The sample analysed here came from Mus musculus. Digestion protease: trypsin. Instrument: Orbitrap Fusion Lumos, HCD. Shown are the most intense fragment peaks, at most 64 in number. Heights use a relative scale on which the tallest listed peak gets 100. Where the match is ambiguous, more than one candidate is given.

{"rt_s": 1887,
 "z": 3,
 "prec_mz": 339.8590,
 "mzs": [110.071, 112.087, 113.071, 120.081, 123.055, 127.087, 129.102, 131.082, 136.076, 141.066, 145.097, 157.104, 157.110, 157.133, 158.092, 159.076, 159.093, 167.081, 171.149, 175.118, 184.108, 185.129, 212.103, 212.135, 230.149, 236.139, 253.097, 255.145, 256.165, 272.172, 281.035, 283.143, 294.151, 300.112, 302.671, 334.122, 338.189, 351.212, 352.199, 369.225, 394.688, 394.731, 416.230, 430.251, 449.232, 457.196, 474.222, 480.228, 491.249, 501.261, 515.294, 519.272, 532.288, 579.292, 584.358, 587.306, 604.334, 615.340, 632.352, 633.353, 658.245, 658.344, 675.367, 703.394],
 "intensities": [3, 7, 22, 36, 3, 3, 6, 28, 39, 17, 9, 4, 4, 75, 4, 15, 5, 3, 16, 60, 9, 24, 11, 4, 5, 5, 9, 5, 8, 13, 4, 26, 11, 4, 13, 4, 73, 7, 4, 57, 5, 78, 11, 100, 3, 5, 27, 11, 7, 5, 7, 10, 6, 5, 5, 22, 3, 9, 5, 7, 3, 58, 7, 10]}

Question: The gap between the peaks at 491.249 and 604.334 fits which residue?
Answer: The separation is 113.085, consistent with leucine or isoleucine (L/I) at residue mass 113.084.

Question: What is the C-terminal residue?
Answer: Arginine, symbol R.

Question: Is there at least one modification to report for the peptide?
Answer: Yes. Modification list: carbamidomethylation on C7.

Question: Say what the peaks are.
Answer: 175.118 = y1 +R | 491.249 = y3 +C[+57.0215]R | 604.334 = y4 +I | 302.671 = y4++ | 675.367 = y5 +A | 338.189 = y5++ | 394.731 = y6++ +I | 430.251 = y7++ +A | 159.076 = b2 +GT | 158.092 = y1-NH3 | 474.222 = y3-NH3 | 587.306 = y4-NH3 | 658.344 = y5-NH3 | 141.066 = b2-H2O | 212.103 = b3-H2O | 131.082 = a2 | 157.133 = internal-AI-CO | 185.129 = internal-AI | 256.165 = internal-AIA | 501.261 = internal-AIC[+57.0215]R | 112.087 = Imm-R-NH3

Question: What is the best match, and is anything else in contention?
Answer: GTAIAIC[+57.0215]RR
Chance of being right: 99%